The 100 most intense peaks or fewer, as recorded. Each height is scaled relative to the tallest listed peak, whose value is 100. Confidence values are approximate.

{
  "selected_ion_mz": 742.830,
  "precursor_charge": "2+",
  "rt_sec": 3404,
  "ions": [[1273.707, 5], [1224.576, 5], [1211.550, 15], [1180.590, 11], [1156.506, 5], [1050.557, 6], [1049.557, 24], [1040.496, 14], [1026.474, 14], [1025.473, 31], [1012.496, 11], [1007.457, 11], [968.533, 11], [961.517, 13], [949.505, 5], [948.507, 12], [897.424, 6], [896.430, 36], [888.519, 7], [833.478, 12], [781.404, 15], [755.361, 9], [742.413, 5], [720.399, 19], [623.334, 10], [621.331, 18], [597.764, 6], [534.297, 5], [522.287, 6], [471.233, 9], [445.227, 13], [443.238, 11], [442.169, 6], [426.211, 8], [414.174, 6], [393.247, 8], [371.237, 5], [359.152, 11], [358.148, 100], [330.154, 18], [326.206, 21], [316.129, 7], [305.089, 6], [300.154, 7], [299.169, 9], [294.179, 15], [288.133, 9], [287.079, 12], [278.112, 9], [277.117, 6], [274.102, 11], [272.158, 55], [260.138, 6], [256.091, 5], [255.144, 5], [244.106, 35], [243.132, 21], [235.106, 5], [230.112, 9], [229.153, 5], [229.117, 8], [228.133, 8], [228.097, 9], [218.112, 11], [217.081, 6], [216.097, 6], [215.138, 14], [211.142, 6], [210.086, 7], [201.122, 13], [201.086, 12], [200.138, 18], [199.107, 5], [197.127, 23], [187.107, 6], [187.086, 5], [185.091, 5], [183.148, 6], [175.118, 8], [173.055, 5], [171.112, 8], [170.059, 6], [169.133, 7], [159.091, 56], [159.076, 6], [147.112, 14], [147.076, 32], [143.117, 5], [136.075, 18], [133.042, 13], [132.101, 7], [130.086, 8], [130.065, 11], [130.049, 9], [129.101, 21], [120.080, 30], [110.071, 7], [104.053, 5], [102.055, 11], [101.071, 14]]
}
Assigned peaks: 147.112 = y1 +K, 294.179 = y2 +F, 393.247 = y3 +V, 522.287 = y4 +E, 623.334 = y5 +T, 781.404 = y7 +SA, 896.430 = y8 +D, 1025.473 = y9 +E, 1211.550 = y10 +W, 173.055 = b2 +DG, 274.102 = b3 +T, 129.101 = y1-H2O, 130.086 = y1-NH3, 1007.457 = y9-H2O, 597.764 = y10-NH3++, 256.091 = b3-H2O, 442.169 = b4-H2O, 102.055 = E immonium, 120.080 = F immonium, 159.091 = W immonium, 1026.474 = y9 13C
Candidate: DGTWEDSATEVFK
Est. probability: 99%
Chemical formula: C65H93N15O25 | Calculated mass: 1483.6467 Da | Share of listed intensity explained: 26% | Protein: Uncharacterized protein LOC116303040 (LOC116303040, A0A6P8INE8) | Residues: 385-397 | Measured neutral mass: 1483.645 Da | Order not shown by the fragments: D1-G2, S7-A8

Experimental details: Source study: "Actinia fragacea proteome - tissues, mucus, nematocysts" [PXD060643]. The sample was prepared from Actinia fragacea. Sample conditions: extract: SDT buffer protein extract, trypsin digest. The protein sample was treated with trypsin for digestion. The data come from Q Exactive HF.